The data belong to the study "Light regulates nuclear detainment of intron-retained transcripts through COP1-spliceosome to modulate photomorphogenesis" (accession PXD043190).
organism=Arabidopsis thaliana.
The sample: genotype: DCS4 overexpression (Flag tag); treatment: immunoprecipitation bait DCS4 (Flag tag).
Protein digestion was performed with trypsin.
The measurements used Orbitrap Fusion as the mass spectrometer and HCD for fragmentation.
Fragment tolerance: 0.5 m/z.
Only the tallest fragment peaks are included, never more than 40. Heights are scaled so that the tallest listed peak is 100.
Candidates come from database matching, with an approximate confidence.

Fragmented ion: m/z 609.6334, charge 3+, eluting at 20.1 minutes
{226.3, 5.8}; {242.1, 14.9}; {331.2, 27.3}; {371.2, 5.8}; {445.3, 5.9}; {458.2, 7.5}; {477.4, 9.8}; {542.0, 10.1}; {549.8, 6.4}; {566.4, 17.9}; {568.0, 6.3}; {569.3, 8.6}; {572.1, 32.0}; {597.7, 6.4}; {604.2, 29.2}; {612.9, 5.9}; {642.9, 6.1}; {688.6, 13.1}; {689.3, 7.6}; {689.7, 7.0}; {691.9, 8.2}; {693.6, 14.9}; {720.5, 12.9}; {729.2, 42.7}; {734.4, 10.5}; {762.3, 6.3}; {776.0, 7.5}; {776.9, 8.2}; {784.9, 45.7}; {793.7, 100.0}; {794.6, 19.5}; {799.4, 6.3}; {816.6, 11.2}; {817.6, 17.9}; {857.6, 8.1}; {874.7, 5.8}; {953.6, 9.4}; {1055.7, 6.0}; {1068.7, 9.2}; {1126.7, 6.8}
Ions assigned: 242.1 [b2]; 331.2 [y3]; 445.3 [y4]; 477.4 [y9^2+]; 572.1 [y16^3+]; 688.6 [y7]; 691.9 [b13^2+]; 693.6 [y13^2+]; 729.2 [y14^2+]; 793.7 [y15^2+]; 816.6 [y8]; 857.6 [y16^2+]; 874.7 [b8]; 953.6 [y9]; 1068.7 [y10]
Peptide matches:
1. LKEASETDHQSGVNPSK - confident
PTMs: none
Calculated mass: 1825.8806 Da
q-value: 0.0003
Measured neutral mass: 1825.878 Da